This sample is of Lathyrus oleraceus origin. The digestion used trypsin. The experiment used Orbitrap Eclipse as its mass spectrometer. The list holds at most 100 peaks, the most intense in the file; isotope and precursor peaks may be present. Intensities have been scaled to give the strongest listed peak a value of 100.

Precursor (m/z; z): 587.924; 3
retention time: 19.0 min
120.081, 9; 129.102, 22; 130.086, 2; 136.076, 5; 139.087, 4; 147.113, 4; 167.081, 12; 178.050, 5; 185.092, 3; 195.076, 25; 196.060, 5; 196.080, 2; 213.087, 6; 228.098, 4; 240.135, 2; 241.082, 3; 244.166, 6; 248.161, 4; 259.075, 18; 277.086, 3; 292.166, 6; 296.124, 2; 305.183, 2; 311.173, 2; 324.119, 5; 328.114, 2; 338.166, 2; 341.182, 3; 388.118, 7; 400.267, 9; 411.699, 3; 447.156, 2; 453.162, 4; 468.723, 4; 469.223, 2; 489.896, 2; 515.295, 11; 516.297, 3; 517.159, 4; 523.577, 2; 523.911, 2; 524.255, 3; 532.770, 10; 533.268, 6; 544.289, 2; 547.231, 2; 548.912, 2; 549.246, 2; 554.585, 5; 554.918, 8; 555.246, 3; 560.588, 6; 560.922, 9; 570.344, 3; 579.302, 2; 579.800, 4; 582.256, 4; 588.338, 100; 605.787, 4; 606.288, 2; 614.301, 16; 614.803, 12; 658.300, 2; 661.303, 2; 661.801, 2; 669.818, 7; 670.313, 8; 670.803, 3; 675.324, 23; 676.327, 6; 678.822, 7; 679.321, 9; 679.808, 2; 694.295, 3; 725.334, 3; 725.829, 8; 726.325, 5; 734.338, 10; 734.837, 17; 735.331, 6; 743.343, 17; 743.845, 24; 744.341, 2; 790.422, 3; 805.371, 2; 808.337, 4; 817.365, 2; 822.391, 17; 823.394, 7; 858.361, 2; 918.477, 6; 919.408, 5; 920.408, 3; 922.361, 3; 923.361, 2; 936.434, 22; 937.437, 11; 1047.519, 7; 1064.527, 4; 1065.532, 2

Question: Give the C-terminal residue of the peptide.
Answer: It is lysine (K).

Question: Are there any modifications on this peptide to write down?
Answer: Yes - oxidation on M2 and carbamidomethylation on C9.

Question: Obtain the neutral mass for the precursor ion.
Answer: A neutral mass of 1760.750 Da follows from (m/z − 1.00728) × 3.

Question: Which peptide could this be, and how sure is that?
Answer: EM[Oxidation]EEYKNFC[Carbamidomethyl]DRPK [near certain]

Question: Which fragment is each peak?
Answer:
743.845	y11²⁺ isotope
675.324	y5
936.434	y7
129.102	y1-H2O
259.075	b2-H2O
743.343	y11²⁺
822.391	y6
734.837	y11-NH3²⁺
614.301	y9²⁺
614.803	y9²⁺ isotope
515.295	y4
937.437	y7 isotope
734.338	y11-H2O²⁺
532.770	y8²⁺
120.081	immonium F
679.321	y10²⁺ isotope
400.267	y3
670.313	y10-NH3²⁺
823.394	y6 isotope
678.822	y10²⁺
669.818	y10-H2O²⁺
388.118	b3-H2O
676.327	y5 isotope
533.268	y8²⁺ isotope
244.166	y2
213.087	b2-CH4SO
292.166	int(YK)
919.408	y7-NH3
136.076	immonium Y
605.787	y9-NH3²⁺
517.159	b4-H2O
468.723	y7²⁺
147.113	y1
808.337	b12²⁺
1064.527	y8
524.255	y8-NH3²⁺
922.361	b7-H2O
411.699	y6²⁺
277.086	b2
920.408	y7-NH3 isotope
516.297	y4 isotope
658.300	y5-NH3
338.166	y5²⁺
744.341	y11²⁺ 2nd isotope
606.288	y9-NH3²⁺ isotope
805.371	y6-NH3
130.086	y1-NH3
469.223	y7²⁺ isotope
923.361	b7-H2O isotope
1065.532	y8 isotope

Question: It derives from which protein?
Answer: HTH myb-type domain-containing protein (KIW84_075998, A0A9D4VWV0, Pisum sativum), residues 126 to 138 (shared; other genes: 2).